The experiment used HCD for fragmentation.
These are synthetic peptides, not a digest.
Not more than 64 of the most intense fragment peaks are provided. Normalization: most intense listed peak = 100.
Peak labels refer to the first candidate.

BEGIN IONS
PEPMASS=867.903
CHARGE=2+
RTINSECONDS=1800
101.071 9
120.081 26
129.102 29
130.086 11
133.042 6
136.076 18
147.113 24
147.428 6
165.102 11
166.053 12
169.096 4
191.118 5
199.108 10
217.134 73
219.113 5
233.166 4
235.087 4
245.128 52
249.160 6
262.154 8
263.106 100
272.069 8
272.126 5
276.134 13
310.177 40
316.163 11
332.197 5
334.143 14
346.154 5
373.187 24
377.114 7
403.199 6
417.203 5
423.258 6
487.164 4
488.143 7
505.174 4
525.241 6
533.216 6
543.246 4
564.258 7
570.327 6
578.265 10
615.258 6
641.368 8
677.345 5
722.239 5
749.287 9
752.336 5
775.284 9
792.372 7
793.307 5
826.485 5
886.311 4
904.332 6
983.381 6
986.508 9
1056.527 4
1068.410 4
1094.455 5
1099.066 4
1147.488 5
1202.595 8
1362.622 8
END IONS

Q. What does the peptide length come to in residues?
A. Residues: 14.

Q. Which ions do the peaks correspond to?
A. y1 +K 147.113 | y2 +Y 310.177 | y3 +I 423.258 | y4 +F 570.327 | y5 +A 641.368 | y7 +GK 826.485 | y8 +C(+57.02) 986.508 | y10 +TD 1202.595 | y11 +C(+57.02) 1362.622 | b2 +PF 245.128 | b3 +Q 373.187 | b4 +C(+57.02) 533.216 | b6 +TD 749.287 | b9 +C(+57.02)GK 1094.455 | y1-H2O 129.102 | y1-NH3 130.086 | b10-H2O 1147.488 | a2 217.134 | internal AF-CO 191.118 | internal AF 219.113 | internal FQ 276.134 | internal AFI 332.197 | internal C(+57.02)GK 346.154 | internal C(+57.02)TD 377.114 | internal QC(+57.02)TD 505.174 | Imm-Q 101.071 | Imm-F 120.081 | Imm-C(cam) 133.042 | Imm-Y 136.076

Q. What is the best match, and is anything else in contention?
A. PFQC(+57.02)TDC(+57.02)GKAFIYK [0.99]

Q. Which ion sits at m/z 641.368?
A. The peak at m/z 641.368 is the ion y5, which here means the last 5 residues (AFIYK), charge 1+.

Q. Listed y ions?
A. y1, y2, y3, y4, y5, y7, y8, y10 and y11.

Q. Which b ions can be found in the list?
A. b2, b3, b4, b6 and b9.